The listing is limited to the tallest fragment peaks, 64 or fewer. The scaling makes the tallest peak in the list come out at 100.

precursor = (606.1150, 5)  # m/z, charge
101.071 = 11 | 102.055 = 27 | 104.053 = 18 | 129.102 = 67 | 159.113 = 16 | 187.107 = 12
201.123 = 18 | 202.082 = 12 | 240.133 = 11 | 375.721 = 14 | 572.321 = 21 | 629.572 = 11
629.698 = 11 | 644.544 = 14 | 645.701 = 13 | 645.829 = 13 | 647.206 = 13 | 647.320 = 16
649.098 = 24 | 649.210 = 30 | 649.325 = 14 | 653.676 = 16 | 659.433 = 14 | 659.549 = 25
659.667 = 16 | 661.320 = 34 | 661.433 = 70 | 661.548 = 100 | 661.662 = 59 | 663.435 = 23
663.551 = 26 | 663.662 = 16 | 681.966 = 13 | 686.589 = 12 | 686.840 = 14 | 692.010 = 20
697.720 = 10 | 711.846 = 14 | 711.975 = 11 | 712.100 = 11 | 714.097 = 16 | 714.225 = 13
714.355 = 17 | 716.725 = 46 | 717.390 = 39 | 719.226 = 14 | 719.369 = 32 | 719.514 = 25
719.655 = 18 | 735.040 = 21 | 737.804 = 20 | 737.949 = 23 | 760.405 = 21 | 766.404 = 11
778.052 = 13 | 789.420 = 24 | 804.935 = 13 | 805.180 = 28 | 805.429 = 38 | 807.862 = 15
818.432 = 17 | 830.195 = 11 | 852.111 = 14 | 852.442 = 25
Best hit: VSGTQTSSMGVEQDKGVSVKDYLVDKLR (good, 90%)
Formula: C128H216N36O46S
Precursor error: -0.1 ppm
Bond coverage: 7 of 27
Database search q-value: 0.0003
Precursor neutral mass: 3025.539 Da
Residues the ladder does not order: V1-S2, G3-Q5, V11-R28
Peaks accounted for: 697.720 is y18 3+ | 716.725 is y19 3+ | 760.405 is y20 3+ | 789.420 is y21 3+ | 818.432 is y22 3+ | 852.111 is y23 3+ | 187.107 is b2 | 661.320 is b7 | 159.113 is a2 | 101.071 is Imm-Q | 102.055 is Imm-E | 104.053 is Imm-M | 852.442 is y23 3+ M+1

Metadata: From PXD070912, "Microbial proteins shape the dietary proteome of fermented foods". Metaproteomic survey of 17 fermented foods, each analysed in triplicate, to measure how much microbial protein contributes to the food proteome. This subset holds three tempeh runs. Bead-beating lysis in 5% SDS, S-Trap digestion with trypsin, 1 µg peptides on 75 cm PepMap C18 nanoLC, 140 min gradient, Orbitrap Exploris 480 DDA top-15. Proteins were digested with trypsin. How were the spectra acquired? On Orbitrap Exploris 480, using HCD.